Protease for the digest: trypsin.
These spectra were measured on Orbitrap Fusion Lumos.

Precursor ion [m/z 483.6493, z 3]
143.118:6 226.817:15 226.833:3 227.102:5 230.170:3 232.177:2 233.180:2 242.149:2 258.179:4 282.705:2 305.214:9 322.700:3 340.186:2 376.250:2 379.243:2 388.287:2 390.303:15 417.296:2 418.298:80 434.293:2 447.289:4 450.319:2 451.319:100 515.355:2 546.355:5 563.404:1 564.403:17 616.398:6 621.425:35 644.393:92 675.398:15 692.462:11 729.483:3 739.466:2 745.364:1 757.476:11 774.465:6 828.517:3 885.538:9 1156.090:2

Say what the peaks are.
{"451.319": "y1", "644.393": "b3", "418.298": "b1", "621.425": "y3", "564.403": "y2", "390.303": "a1", "757.476": "b4", "692.462": "y4", "305.214": "cleaved tag", "885.538": "b6", "616.398": "a3", "227.102": "int(PE)", "729.483": "a4", "828.517": "b5", "739.466": "b4-18", "340.186": "int(PEL)", "434.293": "y1-17", "282.705": "y2(2+)", "515.355": "b2", "242.149": "int(LAG)"}

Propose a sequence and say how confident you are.
(tmtpro)-IPELAGIK(tmtpro)
Est. probability: 0.99

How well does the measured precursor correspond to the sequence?
The m/z should be 483.6493 in theory, so the error is +0.1 ppm.

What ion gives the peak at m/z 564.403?
What appears at m/z 564.403 is y2, namely the last 2 residues (IK), charge 1+.

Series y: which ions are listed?
y1, y2, y3 and y4.